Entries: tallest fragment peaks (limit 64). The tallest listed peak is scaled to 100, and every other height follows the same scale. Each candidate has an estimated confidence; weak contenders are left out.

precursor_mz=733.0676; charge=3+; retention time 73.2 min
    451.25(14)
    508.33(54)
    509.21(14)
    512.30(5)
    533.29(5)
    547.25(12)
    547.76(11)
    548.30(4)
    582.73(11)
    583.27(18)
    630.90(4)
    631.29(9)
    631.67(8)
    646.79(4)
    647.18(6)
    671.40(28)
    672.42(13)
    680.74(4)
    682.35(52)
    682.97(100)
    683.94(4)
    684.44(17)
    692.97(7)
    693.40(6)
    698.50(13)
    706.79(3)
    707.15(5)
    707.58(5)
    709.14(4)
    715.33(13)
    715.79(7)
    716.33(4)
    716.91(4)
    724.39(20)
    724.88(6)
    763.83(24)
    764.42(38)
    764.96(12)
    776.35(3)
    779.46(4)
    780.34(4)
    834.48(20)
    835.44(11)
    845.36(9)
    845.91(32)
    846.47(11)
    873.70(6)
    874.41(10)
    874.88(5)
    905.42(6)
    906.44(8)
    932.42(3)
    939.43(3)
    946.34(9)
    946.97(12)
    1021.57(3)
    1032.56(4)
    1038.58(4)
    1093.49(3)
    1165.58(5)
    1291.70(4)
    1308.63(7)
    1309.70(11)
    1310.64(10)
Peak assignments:
* 451.25 = y1 +K[+304.2071]
* 508.33 = y2 +G
* 671.40 = y3 +Y
* 834.48 = y4 +Y
* 905.42 = y5 +A
* 1093.49 = b8
* 547.25 = b8^2+
* 583.27 = b9^2+ +A
* 682.35 = b11^2+ +QA
* 763.83 = b12^2+ +Y
* 845.91 = b13^2+ +Y
* 874.41 = b14^2+ +G
* 693.40 = b4-17
* 509.21 = y2 M+1
* 672.42 = y3 M+1
* 835.44 = y4 M+1
Possible identities: {"[+304.2071]-NAYGIQAAAQAYYGK[+304.2071]": "fairly high, 90%"}
Modifications: a TMTpro tag on the N-terminus and a TMTpro tag on K15 | Chemical formula: C88[13C]14H155N21[15N]4O28 | Calculated mass: 2196.1824 Da | Bond coverage: 7 of 14 | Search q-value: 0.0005 | Protein match: Multimodular transpeptidase-transglycosylase (KY5_3031, A0A291Q8L8) | Order taken from the database: N1-A8

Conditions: The sample analysed here came from Streptomyces formicae. Recorded for this sample: material: whole-cell biomass; medium: SFM agar; time: 5 days growth. The peptides come from proteins digested with trypsin. Instrument and fragmentation method: Orbitrap Eclipse, CID. MS2 resolution: low (0.5 m/z tolerance).